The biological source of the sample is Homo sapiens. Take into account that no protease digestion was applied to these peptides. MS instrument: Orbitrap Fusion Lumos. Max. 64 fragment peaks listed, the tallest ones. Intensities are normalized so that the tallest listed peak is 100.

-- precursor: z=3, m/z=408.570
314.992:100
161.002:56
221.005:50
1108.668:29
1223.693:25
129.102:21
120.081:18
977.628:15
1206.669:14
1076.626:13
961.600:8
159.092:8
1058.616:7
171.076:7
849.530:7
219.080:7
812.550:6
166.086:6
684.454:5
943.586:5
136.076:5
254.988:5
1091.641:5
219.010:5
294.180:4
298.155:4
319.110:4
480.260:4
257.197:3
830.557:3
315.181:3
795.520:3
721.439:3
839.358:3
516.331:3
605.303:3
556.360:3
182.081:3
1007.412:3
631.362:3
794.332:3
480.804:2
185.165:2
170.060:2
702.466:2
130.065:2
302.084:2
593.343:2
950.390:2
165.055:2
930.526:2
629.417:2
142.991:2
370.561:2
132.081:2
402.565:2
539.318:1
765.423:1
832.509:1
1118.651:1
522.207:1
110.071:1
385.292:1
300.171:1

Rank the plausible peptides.
DMKKKLWKF
Est. probability: 0.99

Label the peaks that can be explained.
120.081,F immonium
159.092,W immonium
166.086,y1
219.080,a2
294.180,y2
385.292,int. KKK
402.565,precursor-H2O³⁺
480.260,y3
480.804,y7-NH3²⁺
516.331,int. MKKK
556.360,int. KKLW
593.343,y4
631.362,b5
721.439,y5
832.509,y6-NH3
849.530,y6
930.526,b7
977.628,y7
1058.616,b8
1091.641,y8-NH3
1108.668,y8
1223.693,precursor

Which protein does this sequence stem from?
CASP8-associated protein 2 (CASP8AP2, Q9UKL3), residues 1126 to 1134.